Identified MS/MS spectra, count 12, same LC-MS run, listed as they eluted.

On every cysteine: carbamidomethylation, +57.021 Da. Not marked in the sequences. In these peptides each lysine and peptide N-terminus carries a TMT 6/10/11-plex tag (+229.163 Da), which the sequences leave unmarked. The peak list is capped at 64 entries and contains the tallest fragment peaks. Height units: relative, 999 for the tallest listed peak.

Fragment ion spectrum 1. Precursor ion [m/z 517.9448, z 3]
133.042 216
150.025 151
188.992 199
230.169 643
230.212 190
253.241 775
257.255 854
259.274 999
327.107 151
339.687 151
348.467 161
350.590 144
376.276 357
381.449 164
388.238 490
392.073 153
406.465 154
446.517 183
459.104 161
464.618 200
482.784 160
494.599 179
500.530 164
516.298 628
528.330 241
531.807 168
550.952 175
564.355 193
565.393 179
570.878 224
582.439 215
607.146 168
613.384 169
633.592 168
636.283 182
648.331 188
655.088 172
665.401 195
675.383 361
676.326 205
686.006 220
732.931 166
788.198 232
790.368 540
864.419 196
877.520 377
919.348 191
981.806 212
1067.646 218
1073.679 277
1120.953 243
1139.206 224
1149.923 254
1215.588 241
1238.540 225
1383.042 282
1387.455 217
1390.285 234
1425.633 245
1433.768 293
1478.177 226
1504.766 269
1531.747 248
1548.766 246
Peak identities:
y_1 +K: 376.276
y_3 +ST: 564.355
y_4 +T: 665.401
b_2 +SA: 388.238
b_3 +Q: 516.298
b_4 +C: 676.326
b_5 +N: 790.368
a_4: 648.331
Imm-C(cam): 133.042
cleaved tag: 230.169
Suggested sequence: SAQCNPTSTK
Assignment confidence: near certain, 99%
Close rivals: n/a
Error: -0.2 ppm

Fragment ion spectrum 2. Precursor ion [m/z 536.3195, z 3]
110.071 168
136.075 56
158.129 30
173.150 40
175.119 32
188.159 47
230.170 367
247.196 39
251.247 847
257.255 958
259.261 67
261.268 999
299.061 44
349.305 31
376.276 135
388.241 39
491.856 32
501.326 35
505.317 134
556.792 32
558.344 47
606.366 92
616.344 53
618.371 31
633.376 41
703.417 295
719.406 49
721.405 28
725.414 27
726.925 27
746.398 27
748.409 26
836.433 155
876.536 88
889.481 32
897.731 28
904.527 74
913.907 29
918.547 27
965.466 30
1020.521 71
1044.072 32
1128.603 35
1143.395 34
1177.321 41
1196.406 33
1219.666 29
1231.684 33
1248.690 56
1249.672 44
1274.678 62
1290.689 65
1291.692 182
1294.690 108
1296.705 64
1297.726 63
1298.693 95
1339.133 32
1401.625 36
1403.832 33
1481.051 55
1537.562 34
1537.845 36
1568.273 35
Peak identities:
y_1 +K: 376.276
y_2 +E: 505.317
y_3 +T: 606.366
y_4 +P: 703.417
y_6 +GE: 889.481
y_7 +M: 1020.521
b_4: 904.527
b_7 +PTE: 1231.684
b_7²⁺: 616.344
a_4: 876.536
cleaved tag: 230.170
Suggested sequence: KMGEPTEK
Assignment confidence: very likely, 90%
Close rivals: n/a
Error: -0.1 ppm

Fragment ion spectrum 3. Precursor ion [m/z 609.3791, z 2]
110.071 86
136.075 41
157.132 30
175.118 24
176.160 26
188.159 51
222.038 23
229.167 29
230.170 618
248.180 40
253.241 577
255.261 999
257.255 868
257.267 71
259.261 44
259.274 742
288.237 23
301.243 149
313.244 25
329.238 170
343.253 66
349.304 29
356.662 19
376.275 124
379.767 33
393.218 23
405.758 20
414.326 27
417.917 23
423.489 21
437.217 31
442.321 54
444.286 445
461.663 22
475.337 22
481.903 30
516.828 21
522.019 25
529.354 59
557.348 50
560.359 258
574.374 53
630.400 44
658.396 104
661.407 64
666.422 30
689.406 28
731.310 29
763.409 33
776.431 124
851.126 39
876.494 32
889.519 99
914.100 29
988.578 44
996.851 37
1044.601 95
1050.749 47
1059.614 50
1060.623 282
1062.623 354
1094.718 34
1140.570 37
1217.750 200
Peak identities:
y_1 +K: 376.275
y_3 +PS: 560.359
y_4 +E: 689.406
y_5 +S: 776.431
y_6 +I: 889.519
b_1 +V: 329.238
b_2 +I: 442.321
b_3 +S: 529.354
b_4 +E: 658.396
a_1: 301.243
a_2: 414.326
a_4: 630.400
parent: 1217.750
cleaved tag: 230.170
Suggested sequence: VISEPSK
Assignment confidence: very likely, 90%
Close rivals: n/a
Error: +0.3 ppm

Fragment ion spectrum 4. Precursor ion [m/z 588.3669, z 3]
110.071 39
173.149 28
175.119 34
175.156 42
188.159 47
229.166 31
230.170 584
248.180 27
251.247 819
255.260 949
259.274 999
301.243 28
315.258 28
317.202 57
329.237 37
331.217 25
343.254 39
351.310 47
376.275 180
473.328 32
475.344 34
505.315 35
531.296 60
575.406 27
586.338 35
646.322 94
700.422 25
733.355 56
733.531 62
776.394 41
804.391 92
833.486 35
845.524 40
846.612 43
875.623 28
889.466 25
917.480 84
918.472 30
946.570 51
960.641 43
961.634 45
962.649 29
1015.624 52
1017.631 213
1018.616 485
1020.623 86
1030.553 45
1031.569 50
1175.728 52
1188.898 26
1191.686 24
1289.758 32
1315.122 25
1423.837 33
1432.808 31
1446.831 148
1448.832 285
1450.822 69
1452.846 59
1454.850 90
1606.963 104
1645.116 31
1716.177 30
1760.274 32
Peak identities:
y_1 +K: 376.275
y_2 +K: 733.531
y_3 +I: 846.612
b_1 +S: 317.202
b_3 +VD: 531.296
b_4 +D: 646.322
b_5 +S: 733.355
b_6 +A: 804.391
b_7 +L: 917.480
b_8 +I: 1030.553
a_6: 776.394
cleaved tag: 230.170
Suggested sequence: SVDDSALIKK
Assignment confidence: very likely, 90%
Close rivals: n/a
Error: -1.1 ppm

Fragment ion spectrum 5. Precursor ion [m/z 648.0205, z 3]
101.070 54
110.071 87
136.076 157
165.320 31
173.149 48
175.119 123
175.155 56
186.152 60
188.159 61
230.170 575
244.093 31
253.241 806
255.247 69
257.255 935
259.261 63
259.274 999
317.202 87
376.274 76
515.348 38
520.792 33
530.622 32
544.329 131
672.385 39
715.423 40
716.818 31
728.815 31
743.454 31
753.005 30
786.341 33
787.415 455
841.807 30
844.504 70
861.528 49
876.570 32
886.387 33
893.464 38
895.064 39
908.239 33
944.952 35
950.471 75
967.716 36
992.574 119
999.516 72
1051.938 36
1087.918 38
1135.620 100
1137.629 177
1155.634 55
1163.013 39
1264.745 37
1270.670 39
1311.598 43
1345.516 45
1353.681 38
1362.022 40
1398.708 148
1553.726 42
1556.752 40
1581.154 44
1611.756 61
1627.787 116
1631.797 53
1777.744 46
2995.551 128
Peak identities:
y_1 +R: 175.119
y_5: 861.528
y_6 +M: 992.574
y_7 +Y: 1155.634
y_8 +D: 1270.670
y_9 +Q: 1398.708
b_1 +S: 317.202
b_3 +QV: 544.329
b_4 +Q: 672.385
b_5 +D: 787.415
b_6 +Y: 950.471
b_9 +MTE: 1311.598
y_2-NH3: 515.348
y_4-NH3: 743.454
y_5-NH3: 844.504
y_7-H2O: 1137.629
Imm-Q: 101.070
Imm-Y: 136.076
cleaved tag: 230.170
Suggested sequence: SQVQDYMTEVKR
Assignment confidence: near certain, 99%
Close rivals: n/a
Error: +0.1 ppm

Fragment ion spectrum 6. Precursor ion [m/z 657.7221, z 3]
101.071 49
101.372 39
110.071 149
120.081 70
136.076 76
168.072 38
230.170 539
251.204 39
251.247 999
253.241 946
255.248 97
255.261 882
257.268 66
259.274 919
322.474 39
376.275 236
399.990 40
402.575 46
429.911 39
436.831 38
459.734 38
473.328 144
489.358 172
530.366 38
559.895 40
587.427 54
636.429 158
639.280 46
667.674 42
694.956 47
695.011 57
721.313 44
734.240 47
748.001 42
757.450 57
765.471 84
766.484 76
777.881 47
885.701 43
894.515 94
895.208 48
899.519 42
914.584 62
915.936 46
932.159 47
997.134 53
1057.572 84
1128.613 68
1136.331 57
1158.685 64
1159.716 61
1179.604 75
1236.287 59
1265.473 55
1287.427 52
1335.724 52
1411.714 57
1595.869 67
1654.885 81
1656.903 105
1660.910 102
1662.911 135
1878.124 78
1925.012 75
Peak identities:
y_1 +K: 376.275
y_2 +L: 489.358
y_3 +F: 636.429
y_4 +E: 765.471
y_5 +E: 894.515
y_6 +Y: 1057.572
y_7 +A: 1128.613
b_1 +K: 587.427
b_4 +QQA: 914.584
b_7 +YEE: 1335.724
b_9 +FL: 1595.869
Imm-Q: 101.071
Imm-F: 120.081
Imm-Y: 136.076
cleaved tag: 230.170
Suggested sequence: KQQAYEEFLK
Assignment confidence: near certain, 99%
Close rivals: n/a
Error: -0.0 ppm

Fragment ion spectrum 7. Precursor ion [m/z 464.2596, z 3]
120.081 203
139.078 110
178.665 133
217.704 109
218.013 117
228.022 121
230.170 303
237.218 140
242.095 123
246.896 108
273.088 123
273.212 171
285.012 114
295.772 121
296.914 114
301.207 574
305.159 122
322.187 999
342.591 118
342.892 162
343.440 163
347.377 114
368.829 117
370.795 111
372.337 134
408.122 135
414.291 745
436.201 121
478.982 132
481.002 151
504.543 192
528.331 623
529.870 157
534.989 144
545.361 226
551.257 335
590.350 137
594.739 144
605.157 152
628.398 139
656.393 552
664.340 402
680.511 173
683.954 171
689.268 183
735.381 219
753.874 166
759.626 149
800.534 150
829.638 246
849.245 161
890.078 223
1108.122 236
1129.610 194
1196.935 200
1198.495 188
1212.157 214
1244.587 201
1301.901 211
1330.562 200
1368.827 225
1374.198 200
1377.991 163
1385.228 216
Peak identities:
y_2 +FR: 322.187
y_4 +ND: 551.257
y_5 +L: 664.340
y_6 +A: 735.381
b_1 +A: 301.207
b_2 +L: 414.291
b_3 +N: 528.331
b_4 +Q: 656.393
y_2-NH3: 305.159
a_1: 273.212
a_4: 628.398
Imm-F: 120.081
cleaved tag: 230.170
Suggested sequence: ALNQALNDFR
Assignment confidence: near certain, 99%
Close rivals: n/a
Error: +0.2 ppm

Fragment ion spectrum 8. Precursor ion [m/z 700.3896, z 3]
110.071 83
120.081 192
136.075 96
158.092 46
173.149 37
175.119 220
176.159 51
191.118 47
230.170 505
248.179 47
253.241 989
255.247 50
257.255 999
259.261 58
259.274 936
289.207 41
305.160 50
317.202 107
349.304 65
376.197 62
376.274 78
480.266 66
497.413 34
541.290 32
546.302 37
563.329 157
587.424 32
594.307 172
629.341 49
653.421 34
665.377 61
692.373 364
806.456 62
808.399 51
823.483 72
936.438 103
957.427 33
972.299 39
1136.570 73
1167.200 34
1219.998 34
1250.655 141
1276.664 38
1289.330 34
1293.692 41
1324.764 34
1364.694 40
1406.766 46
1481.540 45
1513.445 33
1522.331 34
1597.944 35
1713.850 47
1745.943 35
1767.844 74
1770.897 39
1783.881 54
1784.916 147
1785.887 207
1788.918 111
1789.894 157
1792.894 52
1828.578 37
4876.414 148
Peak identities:
y_1 +R: 175.119
y_5: 563.329
y_6 +E: 692.373
y_8 +ED: 936.438
y_9 +K: 1293.692
y_10 +L: 1406.766
b_1 +S: 317.202
b_2 +Y: 480.266
b_3 +N: 594.307
b_5 +VL: 806.456
y_1-NH3: 158.092
y_2-NH3: 305.160
y_3-NH3: 376.197
y_5-NH3: 546.302
y_9-NH3: 1276.664
a_1: 289.207
Imm-F: 120.081
Imm-Y: 136.075
cleaved tag: 230.170
Suggested sequence: SYNVLKEDEGIAFR
Assignment confidence: near certain, 99%
Close rivals: n/a
Error: +0.2 ppm

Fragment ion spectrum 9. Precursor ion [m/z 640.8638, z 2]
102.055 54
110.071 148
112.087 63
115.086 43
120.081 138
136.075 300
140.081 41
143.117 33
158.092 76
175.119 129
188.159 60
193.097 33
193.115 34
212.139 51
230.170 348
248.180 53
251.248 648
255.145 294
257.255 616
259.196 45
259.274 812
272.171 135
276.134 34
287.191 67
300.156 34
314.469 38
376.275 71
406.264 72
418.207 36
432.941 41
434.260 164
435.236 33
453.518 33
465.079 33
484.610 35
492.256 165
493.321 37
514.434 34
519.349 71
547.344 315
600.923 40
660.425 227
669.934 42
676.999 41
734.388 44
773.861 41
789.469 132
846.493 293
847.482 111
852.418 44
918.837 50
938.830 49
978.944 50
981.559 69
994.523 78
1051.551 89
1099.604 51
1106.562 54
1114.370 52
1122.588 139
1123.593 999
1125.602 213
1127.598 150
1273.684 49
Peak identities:
y_1 +R: 175.119
y_2 +P: 272.171
y_3 +Y: 435.236
y_4 +G: 492.256
y_6 +LE: 734.388
b_1 +G: 287.191
b_2 +F: 434.260
b_3 +I: 547.344
b_4 +L: 660.425
b_5 +E: 789.469
b_6 +G: 846.493
y_1-NH3: 158.092
y_2-NH3: 255.145
y_3-NH3: 418.207
a_1: 259.196
a_2: 406.264
a_3: 519.349
internal LEG: 300.156
Imm-E: 102.055
Imm-R-NH3: 112.087
Imm-F: 120.081
Imm-Y: 136.075
cleaved tag: 230.170
Suggested sequence: GFILEGYPR
Assignment confidence: near certain, 99%
Close rivals: n/a
Error: +0.2 ppm

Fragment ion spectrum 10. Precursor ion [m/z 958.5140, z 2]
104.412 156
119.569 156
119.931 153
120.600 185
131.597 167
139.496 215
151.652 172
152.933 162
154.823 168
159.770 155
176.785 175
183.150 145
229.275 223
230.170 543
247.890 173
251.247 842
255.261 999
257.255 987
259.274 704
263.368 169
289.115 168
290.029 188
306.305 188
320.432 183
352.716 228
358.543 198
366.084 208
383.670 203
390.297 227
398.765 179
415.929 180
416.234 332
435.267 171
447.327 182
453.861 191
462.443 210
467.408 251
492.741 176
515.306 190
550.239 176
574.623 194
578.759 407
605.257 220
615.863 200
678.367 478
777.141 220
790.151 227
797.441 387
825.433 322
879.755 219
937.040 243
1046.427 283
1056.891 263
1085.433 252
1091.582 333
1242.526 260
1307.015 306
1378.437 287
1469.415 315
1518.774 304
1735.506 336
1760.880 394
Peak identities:
y_7: 1091.582
b_2 +GE: 416.234
b_3 +V: 515.306
b_4 +Y: 678.367
b_5 +F: 825.433
a_5: 797.441
cleaved tag: 230.170
Suggested sequence: GEVYFPNIDFEK
Assignment confidence: very likely, 90%
Close rivals: n/a
Error: +0.1 ppm

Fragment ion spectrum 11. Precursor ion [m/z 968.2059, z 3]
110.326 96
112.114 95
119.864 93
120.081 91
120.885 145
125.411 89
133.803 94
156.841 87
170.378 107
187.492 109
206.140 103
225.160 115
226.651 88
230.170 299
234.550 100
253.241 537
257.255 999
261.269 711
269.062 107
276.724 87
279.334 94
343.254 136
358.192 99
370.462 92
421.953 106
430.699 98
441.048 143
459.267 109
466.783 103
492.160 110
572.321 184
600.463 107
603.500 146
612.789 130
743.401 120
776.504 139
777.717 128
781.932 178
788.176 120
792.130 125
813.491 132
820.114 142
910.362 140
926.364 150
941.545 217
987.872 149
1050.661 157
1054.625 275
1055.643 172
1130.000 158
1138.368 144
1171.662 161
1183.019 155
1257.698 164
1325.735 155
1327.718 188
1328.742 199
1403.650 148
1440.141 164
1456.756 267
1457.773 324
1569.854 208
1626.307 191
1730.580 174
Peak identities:
y_4: 459.267
y_7 +LIQ: 813.491
y_8 +Q: 941.545
y_9 +L: 1054.625
y_12 +ASD: 1327.718
y_13 +E: 1456.756
y_14 +I: 1569.854
b_1 +I: 343.254
b_3 +ND: 572.321
Imm-F: 120.081
cleaved tag: 230.170
Suggested sequence: INDKQFEIEASDLQLIQNLGR
Assignment confidence: very likely, 90%
Close rivals: n/a
Error: -0.2 ppm

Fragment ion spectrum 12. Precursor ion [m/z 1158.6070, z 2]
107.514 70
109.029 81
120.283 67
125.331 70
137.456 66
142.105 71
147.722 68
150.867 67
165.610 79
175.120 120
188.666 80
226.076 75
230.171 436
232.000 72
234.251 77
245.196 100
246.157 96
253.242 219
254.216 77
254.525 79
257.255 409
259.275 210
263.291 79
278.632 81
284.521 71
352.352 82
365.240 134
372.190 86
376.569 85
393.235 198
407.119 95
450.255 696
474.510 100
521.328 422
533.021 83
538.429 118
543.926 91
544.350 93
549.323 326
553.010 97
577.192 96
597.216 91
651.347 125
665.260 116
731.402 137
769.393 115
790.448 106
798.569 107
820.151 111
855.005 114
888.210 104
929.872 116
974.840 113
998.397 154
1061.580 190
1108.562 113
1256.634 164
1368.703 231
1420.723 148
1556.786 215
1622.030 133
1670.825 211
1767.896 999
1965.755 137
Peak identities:
y_1 +R: 175.120
y_2 +A: 246.157
y_5 +LYE: 651.347
y_9: 1108.562
y_11 +LF: 1368.703
y_13 +TS: 1556.786
y_14 +N: 1670.825
y_15 +P: 1767.896
b_1 +Y: 393.235
b_2 +G: 450.255
b_3 +V: 549.323
b_8: 1061.580
b_11-NH3: 1420.723
a_1: 365.240
a_3: 521.328
cleaved tag: 230.171
Suggested sequence: YGVPNTSLFQTVELYEAR
Assignment confidence: near certain, 99%
Close rivals: n/a
Error: -0.3 ppm

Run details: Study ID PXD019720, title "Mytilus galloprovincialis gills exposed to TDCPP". The sample was obtained from Mytilus galloprovincialis. The sample: run type: fraction series; material: gills; mixed conditions: control, solvent control (acetone) and TDCPP 10 µg/L at 7 and 28 days; extract: high pH reversed-phase peptide fraction; fraction: fraction 5. Protein digestion was performed with trypsin. The instrument was LTQ Orbitrap Elite.